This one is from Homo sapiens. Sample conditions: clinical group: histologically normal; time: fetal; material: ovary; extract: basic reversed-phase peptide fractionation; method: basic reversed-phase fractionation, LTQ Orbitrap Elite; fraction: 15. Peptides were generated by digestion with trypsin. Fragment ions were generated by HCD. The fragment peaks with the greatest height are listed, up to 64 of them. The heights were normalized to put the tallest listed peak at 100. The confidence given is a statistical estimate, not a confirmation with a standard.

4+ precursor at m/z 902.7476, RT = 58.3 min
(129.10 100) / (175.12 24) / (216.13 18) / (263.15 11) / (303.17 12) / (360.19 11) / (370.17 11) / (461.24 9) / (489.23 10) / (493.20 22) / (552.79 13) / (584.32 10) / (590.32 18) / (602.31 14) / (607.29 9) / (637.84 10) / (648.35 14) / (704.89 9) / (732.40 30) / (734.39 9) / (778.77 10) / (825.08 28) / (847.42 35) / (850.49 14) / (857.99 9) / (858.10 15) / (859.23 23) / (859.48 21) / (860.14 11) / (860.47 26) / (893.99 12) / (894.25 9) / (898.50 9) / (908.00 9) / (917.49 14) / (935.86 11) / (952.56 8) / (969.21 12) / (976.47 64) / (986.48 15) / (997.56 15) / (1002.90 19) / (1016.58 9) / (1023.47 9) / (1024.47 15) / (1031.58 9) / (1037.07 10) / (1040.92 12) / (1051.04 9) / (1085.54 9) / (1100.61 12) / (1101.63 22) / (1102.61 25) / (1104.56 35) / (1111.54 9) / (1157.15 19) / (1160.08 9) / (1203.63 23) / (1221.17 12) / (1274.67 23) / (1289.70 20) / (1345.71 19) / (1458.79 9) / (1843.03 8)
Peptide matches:
- SSKGELTTLIHQLQEKDKLLAAVKEDAAATKDR | very strong
Mods: none
Molecular formula: C155H267N45O53
Calculated monoisotopic mass: 3606.9581 Da
Precursor mass error: +0.9 ppm
Matched intensity: 62%
Cleavages seen: 23 of 32
Source protein: Kinectin (KTN1, Q86UP2)
Neutral mass: 3606.961 Da
Order not fixed by the main ion series: T8-L9, Q14-K16, K18-L19, A29-D32
Peak annotations: y(9)+ (976.47), y(10)+ (1104.56), y(8)+ (847.42), y(7)+ (732.40), y(23)+++ isotope (860.47), y(30)+++ (1102.61), y(1)+ (175.12), y(12)+ (1274.67), y(11)+ (1203.63), y(31)++++ (859.23), y(31)++++ isotope (859.48), y(23)++ (1289.70), y(13)+ (1345.71), y(21)++ (1157.15), y(27)+++ (1002.90), int(SK) (216.13), y(5)+ (590.32), b(6)+ (602.31), y(16)++ (850.49), b(9)+ (917.49), b(12)++ (648.35), y(10)++ (552.79), y(20)++ (1100.61), b(3)+ (303.17), y(26)+++ (969.21), y(22)++ (1221.17), y(23)+++ (860.14), b(4)+ (360.19), b(21)+++ (778.77), b(11)++ (584.32), y(12)++ (637.84), b(5)+ (489.23), a(5)+ (461.24), b(13)++ (704.89), y(17)++ (908.00), y(14)+ (1458.79), precursor-NH3++++ (898.50)